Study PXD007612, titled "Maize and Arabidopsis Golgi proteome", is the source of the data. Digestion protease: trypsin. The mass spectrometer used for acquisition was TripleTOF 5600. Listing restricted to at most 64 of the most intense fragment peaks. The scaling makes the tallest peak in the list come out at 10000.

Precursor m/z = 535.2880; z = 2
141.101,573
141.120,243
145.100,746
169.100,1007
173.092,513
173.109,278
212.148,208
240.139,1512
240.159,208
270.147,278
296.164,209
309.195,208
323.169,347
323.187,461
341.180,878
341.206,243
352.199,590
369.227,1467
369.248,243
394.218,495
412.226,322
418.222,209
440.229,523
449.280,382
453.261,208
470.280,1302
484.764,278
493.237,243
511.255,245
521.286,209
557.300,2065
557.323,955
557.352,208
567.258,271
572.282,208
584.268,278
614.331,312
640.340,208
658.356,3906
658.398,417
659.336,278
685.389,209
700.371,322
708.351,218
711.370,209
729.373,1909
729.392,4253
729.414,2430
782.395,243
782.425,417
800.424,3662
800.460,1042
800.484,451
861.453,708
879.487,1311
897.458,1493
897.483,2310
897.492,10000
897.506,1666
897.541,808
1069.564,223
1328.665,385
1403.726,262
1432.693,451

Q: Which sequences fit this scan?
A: TAPAATSTPPR
Match probability: 0.99

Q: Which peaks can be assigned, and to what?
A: 141.101 int(AP-CO), 145.100 a2, 169.100 int(AP), 173.092 b2, 240.139 int(APA), 270.147 b3, 296.164 int(TPP), 323.169 b4-H2O, 341.180 b4, 352.199 y3-NH3, 369.227 y3, 394.218 b5-H2O, 412.226 b5, 440.229 y9-H2O++, 453.261 y4-NH3, 470.280 y4, 484.764 y10++, 557.300 y5, 640.340 y6-H2O, 658.356 y6, 711.370 y7-H2O, 729.392 y7, 782.425 y8-H2O, 800.424 y8, 879.487 y9-H2O, 897.483 y9, 1069.564 prec

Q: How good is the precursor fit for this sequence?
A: The calculated m/z is 535.2855, so the error is +4.7 ppm.

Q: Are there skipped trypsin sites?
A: Count: 0.

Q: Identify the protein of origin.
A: Sucrose transport protein SUT2 (Q6J2T0, Zea mays), residues 5 to 15; it is shared, with other genes numbering 3.